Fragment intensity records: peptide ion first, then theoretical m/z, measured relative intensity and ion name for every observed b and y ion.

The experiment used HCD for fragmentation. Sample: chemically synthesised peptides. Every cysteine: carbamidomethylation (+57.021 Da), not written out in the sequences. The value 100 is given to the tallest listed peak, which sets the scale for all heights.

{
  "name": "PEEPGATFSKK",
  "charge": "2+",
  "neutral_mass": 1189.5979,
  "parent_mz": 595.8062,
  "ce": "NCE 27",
  "msms": [
  {"mz": 147.113, "intensity": 24, "label": "y1"},
  {"mz": 227.103, "intensity": 49, "label": "b2"},
  {"mz": 275.208, "intensity": 2, "label": "y2"},
  {"mz": 356.145, "intensity": 74, "label": "b3"},
  {"mz": 362.240, "intensity": 2, "label": "y3"},
  {"mz": 418.237, "intensity": 6, "label": "y8(2+)"},
  {"mz": 453.198, "intensity": 2, "label": "b4"},
  {"mz": 482.759, "intensity": 6, "label": "y9(2+)"},
  {"mz": 509.308, "intensity": 3, "label": "y4"},
  {"mz": 547.280, "intensity": 6, "label": "y10(2+)"},
  {"mz": 610.356, "intensity": 5, "label": "y5"},
  {"mz": 682.304, "intensity": 2, "label": "b7"},
  {"mz": 738.414, "intensity": 5, "label": "y7"},
  {"mz": 835.467, "intensity": 100, "label": "y8"},
  {"mz": 916.405, "intensity": 6, "label": "b9"},
  {"mz": 964.510, "intensity": 38, "label": "y9"},
  {"mz": 1044.500, "intensity": 14, "label": "b10"},
  {"mz": 1093.552, "intensity": 16, "label": "y10"}
]
}

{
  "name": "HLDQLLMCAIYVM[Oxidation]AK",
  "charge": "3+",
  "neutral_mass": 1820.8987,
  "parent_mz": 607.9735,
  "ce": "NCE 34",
  "msms": [
  {"mz": 147.113, "intensity": 7, "label": "y1"},
  {"mz": 218.150, "intensity": 7, "label": "y2"},
  {"mz": 247.622, "intensity": 1, "label": "b4(2+)"},
  {"mz": 251.150, "intensity": 12, "label": "b2"},
  {"mz": 304.164, "intensity": 6, "label": "b5(2+)"},
  {"mz": 360.706, "intensity": 13, "label": "b6(2+)"},
  {"mz": 365.185, "intensity": 24, "label": "y3"},
  {"mz": 366.177, "intensity": 8, "label": "b3"},
  {"mz": 370.704, "intensity": 1, "label": "y6(2+)"},
  {"mz": 426.226, "intensity": 3, "label": "b7(2+)"},
  {"mz": 464.254, "intensity": 27, "label": "y4"},
  {"mz": 486.238, "intensity": 4, "label": "y8(2+)"},
  {"mz": 494.236, "intensity": 41, "label": "b4"},
  {"mz": 506.241, "intensity": 1, "label": "b8(2+)"},
  {"mz": 607.320, "intensity": 100, "label": "b5"},
  {"mz": 627.317, "intensity": 55, "label": "y5"},
  {"mz": 720.404, "intensity": 79, "label": "b6"},
  {"mz": 740.401, "intensity": 31, "label": "y6"},
  {"mz": 811.438, "intensity": 25, "label": "y7"},
  {"mz": 851.444, "intensity": 23, "label": "b7"},
  {"mz": 971.469, "intensity": 18, "label": "y8"},
  {"mz": 1011.475, "intensity": 7, "label": "b8"},
  {"mz": 1082.512, "intensity": 13, "label": "b9"},
  {"mz": 1102.509, "intensity": 9, "label": "y9"},
  {"mz": 1195.596, "intensity": 2, "label": "b10"}
]
}

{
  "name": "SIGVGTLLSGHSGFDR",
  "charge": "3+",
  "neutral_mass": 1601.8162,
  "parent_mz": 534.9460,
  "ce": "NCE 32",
  "msms": [
  {"mz": 175.119, "intensity": 29, "label": "y1"},
  {"mz": 201.123, "intensity": 78, "label": "b2"},
  {"mz": 258.145, "intensity": 69, "label": "b3"},
  {"mz": 290.146, "intensity": 4, "label": "y2"},
  {"mz": 357.213, "intensity": 4, "label": "b4"},
  {"mz": 359.667, "intensity": 8, "label": "y6(2+)"},
  {"mz": 388.178, "intensity": 6, "label": "y7(2+)"},
  {"mz": 431.694, "intensity": 22, "label": "y8(2+)"},
  {"mz": 437.214, "intensity": 4, "label": "y3"},
  {"mz": 488.236, "intensity": 32, "label": "y9(2+)"},
  {"mz": 494.236, "intensity": 15, "label": "y4"},
  {"mz": 515.282, "intensity": 1, "label": "b6"},
  {"mz": 544.778, "intensity": 27, "label": "y10(2+)"},
  {"mz": 581.268, "intensity": 33, "label": "y5"},
  {"mz": 595.302, "intensity": 18, "label": "y11(2+)"},
  {"mz": 623.812, "intensity": 92, "label": "y12(2+)"},
  {"mz": 628.366, "intensity": 2, "label": "b7"},
  {"mz": 673.347, "intensity": 13, "label": "y13(2+)"},
  {"mz": 701.857, "intensity": 97, "label": "y14(2+)"},
  {"mz": 718.327, "intensity": 19, "label": "y6"},
  {"mz": 775.348, "intensity": 43, "label": "y7"},
  {"mz": 862.380, "intensity": 100, "label": "y8"},
  {"mz": 975.464, "intensity": 56, "label": "y9"},
  {"mz": 1088.548, "intensity": 18, "label": "y10"},
  {"mz": 1189.596, "intensity": 2, "label": "y11"},
  {"mz": 1246.617, "intensity": 8, "label": "y12"}
]
}

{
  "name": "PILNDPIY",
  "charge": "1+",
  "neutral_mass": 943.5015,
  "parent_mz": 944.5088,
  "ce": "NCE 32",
  "msms": [
  {"mz": 211.144, "intensity": 100, "label": "b2"},
  {"mz": 295.165, "intensity": 5, "label": "y2"},
  {"mz": 324.228, "intensity": 24, "label": "b3"},
  {"mz": 392.218, "intensity": 49, "label": "y3"},
  {"mz": 438.271, "intensity": 29, "label": "b4"},
  {"mz": 553.298, "intensity": 93, "label": "b5"},
  {"mz": 650.351, "intensity": 10, "label": "b6"},
  {"mz": 734.372, "intensity": 3, "label": "y6"},
  {"mz": 763.435, "intensity": 9, "label": "b7"}
]
}

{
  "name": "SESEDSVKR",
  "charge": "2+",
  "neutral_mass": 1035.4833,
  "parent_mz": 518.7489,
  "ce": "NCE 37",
  "msms": [
  {"mz": 175.119, "intensity": 24, "label": "y1"},
  {"mz": 217.082, "intensity": 50, "label": "b2"},
  {"mz": 245.161, "intensity": 2, "label": "y4(2+)"},
  {"mz": 302.674, "intensity": 5, "label": "y5(2+)"},
  {"mz": 303.214, "intensity": 7, "label": "y2"},
  {"mz": 304.114, "intensity": 7, "label": "b3"},
  {"mz": 367.196, "intensity": 3, "label": "y6(2+)"},
  {"mz": 402.282, "intensity": 5, "label": "y3"},
  {"mz": 410.712, "intensity": 21, "label": "y7(2+)"},
  {"mz": 475.233, "intensity": 4, "label": "y8(2+)"},
  {"mz": 489.314, "intensity": 32, "label": "y4"},
  {"mz": 604.341, "intensity": 40, "label": "y5"},
  {"mz": 733.384, "intensity": 22, "label": "y6"},
  {"mz": 820.416, "intensity": 100, "label": "y7"},
  {"mz": 949.458, "intensity": 2, "label": "y8"}
]
}

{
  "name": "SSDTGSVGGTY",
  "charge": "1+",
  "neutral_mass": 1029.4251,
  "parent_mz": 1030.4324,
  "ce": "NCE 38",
  "msms": [
  {"mz": 175.071, "intensity": 73, "label": "b2"},
  {"mz": 182.081, "intensity": 88, "label": "y1"},
  {"mz": 283.129, "intensity": 69, "label": "y2"},
  {"mz": 290.098, "intensity": 100, "label": "b3"},
  {"mz": 391.146, "intensity": 94, "label": "b4"},
  {"mz": 448.167, "intensity": 67, "label": "b5"},
  {"mz": 496.240, "intensity": 8, "label": "y5"},
  {"mz": 535.199, "intensity": 47, "label": "b6"},
  {"mz": 634.268, "intensity": 6, "label": "b7"}
]
}

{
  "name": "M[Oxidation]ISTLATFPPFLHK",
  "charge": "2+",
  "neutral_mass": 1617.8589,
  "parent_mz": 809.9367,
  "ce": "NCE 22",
  "msms": [
  {"mz": 147.113, "intensity": 6, "label": "y1"},
  {"mz": 261.127, "intensity": 21, "label": "b2"},
  {"mz": 284.172, "intensity": 12, "label": "y2"},
  {"mz": 348.159, "intensity": 14, "label": "b3"},
  {"mz": 397.256, "intensity": 5, "label": "y3"},
  {"mz": 449.206, "intensity": 10, "label": "b4"},
  {"mz": 562.291, "intensity": 13, "label": "b5"},
  {"mz": 633.328, "intensity": 15, "label": "b6"},
  {"mz": 679.877, "intensity": 20, "label": "y12(2+)"},
  {"mz": 734.375, "intensity": 15, "label": "b7"},
  {"mz": 736.884, "intensity": 4, "label": "b13(2+)"},
  {"mz": 738.430, "intensity": 100, "label": "y6"},
  {"mz": 881.444, "intensity": 21, "label": "b8"},
  {"mz": 885.498, "intensity": 35, "label": "y7"},
  {"mz": 986.546, "intensity": 44, "label": "y8"},
  {"mz": 1057.583, "intensity": 65, "label": "y9"},
  {"mz": 1170.667, "intensity": 15, "label": "y10"},
  {"mz": 1271.715, "intensity": 23, "label": "y11"},
  {"mz": 1358.747, "intensity": 27, "label": "y12"},
  {"mz": 1472.761, "intensity": 4, "label": "b13"}
]
}

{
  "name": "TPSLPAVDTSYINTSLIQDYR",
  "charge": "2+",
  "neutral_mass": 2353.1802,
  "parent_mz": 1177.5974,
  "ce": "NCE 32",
  "msms": [
  {"mz": 175.119, "intensity": 13, "label": "y1"},
  {"mz": 199.108, "intensity": 69, "label": "b2"},
  {"mz": 286.140, "intensity": 85, "label": "b3"},
  {"mz": 338.182, "intensity": 96, "label": "y2"},
  {"mz": 399.224, "intensity": 51, "label": "b4"},
  {"mz": 453.209, "intensity": 17, "label": "y3"},
  {"mz": 496.277, "intensity": 7, "label": "b5"},
  {"mz": 567.314, "intensity": 19, "label": "b6"},
  {"mz": 581.268, "intensity": 38, "label": "y4"},
  {"mz": 666.382, "intensity": 15, "label": "b7"},
  {"mz": 694.352, "intensity": 23, "label": "y5"},
  {"mz": 781.409, "intensity": 8, "label": "b8"},
  {"mz": 807.436, "intensity": 16, "label": "y6"},
  {"mz": 882.457, "intensity": 3, "label": "b9"},
  {"mz": 894.468, "intensity": 29, "label": "y7"},
  {"mz": 969.489, "intensity": 11, "label": "b10"},
  {"mz": 978.489, "intensity": 36, "label": "y17(2+)"},
  {"mz": 995.516, "intensity": 26, "label": "y8"},
  {"mz": 1035.031, "intensity": 5, "label": "y18(2+)"},
  {"mz": 1109.559, "intensity": 79, "label": "y9"},
  {"mz": 1127.073, "intensity": 6, "label": "y20(2+)"},
  {"mz": 1132.552, "intensity": 5, "label": "b11"},
  {"mz": 1222.643, "intensity": 49, "label": "y10"},
  {"mz": 1245.636, "intensity": 3, "label": "b12"},
  {"mz": 1385.706, "intensity": 41, "label": "y11"},
  {"mz": 1472.738, "intensity": 45, "label": "y12"},
  {"mz": 1573.786, "intensity": 51, "label": "y13"},
  {"mz": 1688.813, "intensity": 71, "label": "y14"},
  {"mz": 1787.881, "intensity": 25, "label": "y15"},
  {"mz": 1858.918, "intensity": 13, "label": "y16"},
  {"mz": 1955.971, "intensity": 100, "label": "y17"}
]
}

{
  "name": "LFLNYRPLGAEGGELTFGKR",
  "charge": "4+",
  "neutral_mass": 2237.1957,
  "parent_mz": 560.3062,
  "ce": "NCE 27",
  "msms": [
  {"mz": 175.119, "intensity": 1, "label": "y1"},
  {"mz": 261.160, "intensity": 23, "label": "b2"},
  {"mz": 304.679, "intensity": 2, "label": "y5(2+)"},
  {"mz": 360.235, "intensity": 3, "label": "y3"},
  {"mz": 361.221, "intensity": 4, "label": "y6(2+)"},
  {"mz": 374.244, "intensity": 2, "label": "b3"},
  {"mz": 454.253, "intensity": 2, "label": "y8(2+)"},
  {"mz": 482.764, "intensity": 8, "label": "y9(2+)"},
  {"mz": 507.304, "intensity": 7, "label": "y4"},
  {"mz": 529.958, "intensity": 3, "label": "y15(3+)"},
  {"mz": 547.285, "intensity": 4, "label": "y10(2+)"},
  {"mz": 582.804, "intensity": 1, "label": "y11(2+)"},
  {"mz": 584.313, "intensity": 10, "label": "y16(3+)"},
  {"mz": 608.352, "intensity": 11, "label": "y5"},
  {"mz": 611.315, "intensity": 3, "label": "y12(2+)"},
  {"mz": 622.327, "intensity": 30, "label": "y17(3+)"},
  {"mz": 660.022, "intensity": 100, "label": "y18(3+)"},
  {"mz": 709.044, "intensity": 26, "label": "y19(3+)"},
  {"mz": 716.383, "intensity": 4, "label": "y14(2+)"},
  {"mz": 721.436, "intensity": 5, "label": "y6"},
  {"mz": 850.478, "intensity": 1, "label": "y7"},
  {"mz": 875.965, "intensity": 2, "label": "y16(2+)"},
  {"mz": 907.500, "intensity": 2, "label": "y8"},
  {"mz": 932.987, "intensity": 3, "label": "y17(2+)"},
  {"mz": 964.521, "intensity": 3, "label": "y9"}
]
}

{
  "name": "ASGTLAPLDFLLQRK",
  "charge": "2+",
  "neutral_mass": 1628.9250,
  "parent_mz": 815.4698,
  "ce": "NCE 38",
  "msms": [
  {"mz": 147.113, "intensity": 2, "label": "y1"},
  {"mz": 159.076, "intensity": 10, "label": "b2"},
  {"mz": 216.098, "intensity": 3, "label": "b3"},
  {"mz": 303.214, "intensity": 4, "label": "y2"},
  {"mz": 317.146, "intensity": 13, "label": "b4"},
  {"mz": 430.230, "intensity": 7, "label": "b5"},
  {"mz": 431.272, "intensity": 6, "label": "y3"},
  {"mz": 460.272, "intensity": 1, "label": "y7(2+)"},
  {"mz": 501.267, "intensity": 2, "label": "b6"},
  {"mz": 516.814, "intensity": 2, "label": "y8(2+)"},
  {"mz": 544.357, "intensity": 8, "label": "y4"},
  {"mz": 565.340, "intensity": 12, "label": "y9(2+)"},
  {"mz": 600.859, "intensity": 4, "label": "y10(2+)"},
  {"mz": 657.441, "intensity": 6, "label": "y5"},
  {"mz": 804.509, "intensity": 42, "label": "y6"},
  {"mz": 919.536, "intensity": 15, "label": "y7"},
  {"mz": 1032.620, "intensity": 8, "label": "y8"},
  {"mz": 1129.673, "intensity": 100, "label": "y9"},
  {"mz": 1200.710, "intensity": 29, "label": "y10"},
  {"mz": 1313.794, "intensity": 9, "label": "y11"}
]
}

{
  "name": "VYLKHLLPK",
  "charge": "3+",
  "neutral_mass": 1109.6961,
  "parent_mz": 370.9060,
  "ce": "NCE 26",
  "msms": [
  {"mz": 147.113, "intensity": 12, "label": "y1"},
  {"mz": 235.670, "intensity": 1, "label": "y4(2+)"},
  {"mz": 244.166, "intensity": 82, "label": "y2"},
  {"mz": 263.139, "intensity": 9, "label": "b2"},
  {"mz": 304.200, "intensity": 11, "label": "y5(2+)"},
  {"mz": 357.250, "intensity": 16, "label": "y3"},
  {"mz": 368.247, "intensity": 19, "label": "y6(2+)"},
  {"mz": 377.734, "intensity": 1, "label": "b6(2+)"},
  {"mz": 424.789, "intensity": 60, "label": "y7(2+)"},
  {"mz": 470.334, "intensity": 10, "label": "y4"},
  {"mz": 506.321, "intensity": 100, "label": "y8(2+)"},
  {"mz": 607.393, "intensity": 43, "label": "y5"},
  {"mz": 641.377, "intensity": 3, "label": "b5"},
  {"mz": 735.488, "intensity": 32, "label": "y6"},
  {"mz": 754.461, "intensity": 3, "label": "b6"},
  {"mz": 848.572, "intensity": 5, "label": "y7"},
  {"mz": 867.545, "intensity": 3, "label": "b7"}
]
}

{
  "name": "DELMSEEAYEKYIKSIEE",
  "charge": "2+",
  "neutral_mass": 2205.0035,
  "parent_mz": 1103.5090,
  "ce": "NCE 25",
  "msms": [
  {"mz": 148.060, "intensity": 3, "label": "y1"},
  {"mz": 245.077, "intensity": 31, "label": "b2"},
  {"mz": 277.103, "intensity": 18, "label": "y2"},
  {"mz": 358.161, "intensity": 83, "label": "b3"},
  {"mz": 390.187, "intensity": 7, "label": "y3"},
  {"mz": 477.219, "intensity": 20, "label": "y4"},
  {"mz": 489.201, "intensity": 26, "label": "b4"},
  {"mz": 576.233, "intensity": 11, "label": "b5"},
  {"mz": 605.314, "intensity": 72, "label": "y5"},
  {"mz": 686.853, "intensity": 3, "label": "y11(2+)"},
  {"mz": 705.276, "intensity": 8, "label": "b6"},
  {"mz": 718.398, "intensity": 20, "label": "y6"},
  {"mz": 744.814, "intensity": 5, "label": "b12(2+)"},
  {"mz": 815.896, "intensity": 6, "label": "y13(2+)"},
  {"mz": 834.319, "intensity": 17, "label": "b7"},
  {"mz": 859.412, "intensity": 27, "label": "y14(2+)"},
  {"mz": 865.403, "intensity": 6, "label": "b14(2+)"},
  {"mz": 881.461, "intensity": 25, "label": "y7"},
  {"mz": 905.356, "intensity": 24, "label": "b8"},
  {"mz": 908.919, "intensity": 63, "label": "b15(2+)"},
  {"mz": 924.932, "intensity": 32, "label": "y15(2+)"},
  {"mz": 965.461, "intensity": 80, "label": "b16(2+)"},
  {"mz": 981.474, "intensity": 37, "label": "y16(2+)"},
  {"mz": 1009.556, "intensity": 26, "label": "y8"},
  {"mz": 1029.982, "intensity": 100, "label": "b17(2+)"},
  {"mz": 1045.996, "intensity": 50, "label": "y17(2+)"},
  {"mz": 1068.419, "intensity": 17, "label": "b9"},
  {"mz": 1138.599, "intensity": 21, "label": "y9"},
  {"mz": 1197.462, "intensity": 12, "label": "b10"},
  {"mz": 1301.662, "intensity": 18, "label": "y10"},
  {"mz": 1325.557, "intensity": 4, "label": "b11"},
  {"mz": 1372.699, "intensity": 13, "label": "y11"},
  {"mz": 1488.620, "intensity": 8, "label": "b12"},
  {"mz": 1501.742, "intensity": 6, "label": "y12"},
  {"mz": 1601.704, "intensity": 6, "label": "b13"}
]
}